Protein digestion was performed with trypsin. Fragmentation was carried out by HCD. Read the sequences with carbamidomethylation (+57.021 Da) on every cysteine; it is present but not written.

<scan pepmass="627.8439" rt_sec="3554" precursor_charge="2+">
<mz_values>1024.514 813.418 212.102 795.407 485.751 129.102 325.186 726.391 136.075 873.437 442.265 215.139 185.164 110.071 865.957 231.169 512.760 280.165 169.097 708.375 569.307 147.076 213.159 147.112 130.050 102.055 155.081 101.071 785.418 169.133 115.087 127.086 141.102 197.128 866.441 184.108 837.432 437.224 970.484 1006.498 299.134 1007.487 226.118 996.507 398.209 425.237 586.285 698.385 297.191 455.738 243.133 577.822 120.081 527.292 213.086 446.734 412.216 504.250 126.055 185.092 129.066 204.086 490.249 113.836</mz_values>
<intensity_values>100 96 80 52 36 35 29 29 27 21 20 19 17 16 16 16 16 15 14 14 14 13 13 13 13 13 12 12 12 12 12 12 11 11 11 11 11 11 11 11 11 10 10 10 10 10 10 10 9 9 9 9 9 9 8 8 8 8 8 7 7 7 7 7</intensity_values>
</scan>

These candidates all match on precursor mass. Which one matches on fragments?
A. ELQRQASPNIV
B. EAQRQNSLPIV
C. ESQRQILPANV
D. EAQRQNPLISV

Answer: A
Matched ions (b and y): 10 for A, 4 for B, 1 for C and 1 for D.

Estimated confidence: 99%
Peak labels:
* 1024.514 = b9
* 813.418 = b7
* 212.102 = PN internal
* 795.407 = b7-H2O
* 325.186 = PNI internal
* 726.391 = b6
* 442.265 = y4
* 215.139 = a2
* 231.169 = y2
* 512.760 = b9^2
* 708.375 = b6-H2O
* 569.307 = b10^2
* 213.159 = y2-H2O
* 102.055 = a1
* 101.071 = imm Q
* 184.108 = PN-CO internal
* 1006.498 = b9-H2O
* 299.134 = SPN internal
* 1007.487 = b9-NH3
* 398.209 = b7-H2O^2
* 425.237 = y4-NH3
* 455.738 = b8^2
* 243.133 = b2
* 527.292 = b4
* 446.734 = b8-H2O^2
* 412.216 = SPNI internal
* 504.250 = b9-NH3^2
* 185.092 = SP internal